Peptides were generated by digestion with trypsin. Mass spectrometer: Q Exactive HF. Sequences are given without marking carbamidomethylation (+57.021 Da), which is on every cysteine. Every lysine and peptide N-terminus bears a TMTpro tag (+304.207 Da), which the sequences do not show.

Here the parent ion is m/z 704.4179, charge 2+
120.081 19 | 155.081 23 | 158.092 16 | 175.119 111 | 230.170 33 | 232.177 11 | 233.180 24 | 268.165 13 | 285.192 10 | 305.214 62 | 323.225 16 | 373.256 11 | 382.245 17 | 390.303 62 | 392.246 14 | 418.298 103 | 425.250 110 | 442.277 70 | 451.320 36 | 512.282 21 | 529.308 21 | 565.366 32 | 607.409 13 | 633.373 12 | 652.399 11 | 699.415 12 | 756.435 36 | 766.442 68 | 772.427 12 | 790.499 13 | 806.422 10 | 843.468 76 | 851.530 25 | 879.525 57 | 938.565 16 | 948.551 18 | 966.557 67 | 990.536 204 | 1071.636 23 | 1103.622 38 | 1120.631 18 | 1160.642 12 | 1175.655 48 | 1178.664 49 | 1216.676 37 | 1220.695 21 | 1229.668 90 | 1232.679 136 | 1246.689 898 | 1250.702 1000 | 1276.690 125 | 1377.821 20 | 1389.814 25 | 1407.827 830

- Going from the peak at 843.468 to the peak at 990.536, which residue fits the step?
  With a residue mass of 147.068, phenylalanine (F) matches the gap of 147.068.

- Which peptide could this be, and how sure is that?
  IFSGGLSPGLR (confidence 99%)

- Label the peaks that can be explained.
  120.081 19 [immonium F] | 155.081 23 [?] | 158.092 16 [y1-NH3] | 175.119 111 [y1] | 230.170 33 [?] | 232.177 11 [?] | 233.180 24 [?] | 268.165 13 [internal PGL] | 285.192 10 [?] | 305.214 62 [tag ion] | 323.225 16 [?] | 373.256 11 [?] | 382.245 17 [?] | 390.303 62 [a1] | 392.246 14 [?] | 418.298 103 [b1] | 425.250 110 [y4-NH3] | 442.277 70 [y4] | 451.320 36 [?] | 512.282 21 [y5-NH3] | 529.308 21 [y5] | 565.366 32 [b2] | 607.409 13 [?] | 633.373 12 [?] | 652.399 11 [b3] | 699.415 12 [y7] | 756.435 36 [y8] | 766.442 68 [b5] | 772.427 12 [?] | 790.499 13 [?] | 806.422 10 [?] | 843.468 76 [y9] | 851.530 25 [a6] | 879.525 57 [b6] | 938.565 16 [a7] | 948.551 18 [b7-H2O] | 966.557 67 [b7] | 990.536 204 [y10] | 1071.636 23 [?] | 1103.622 38 [?] | 1120.631 18 [b9] | 1160.642 12 [?] | 1175.655 48 [?] | 1178.664 49 [?] | 1216.676 37 [?] | 1220.695 21 [?] | 1229.668 90 [?] | 1232.679 136 [?] | 1246.689 898 [?] | 1250.702 1000 [?] | 1276.690 125 [?] | 1377.821 20 [?] | 1389.814 25 [?] | 1407.827 830 [parent]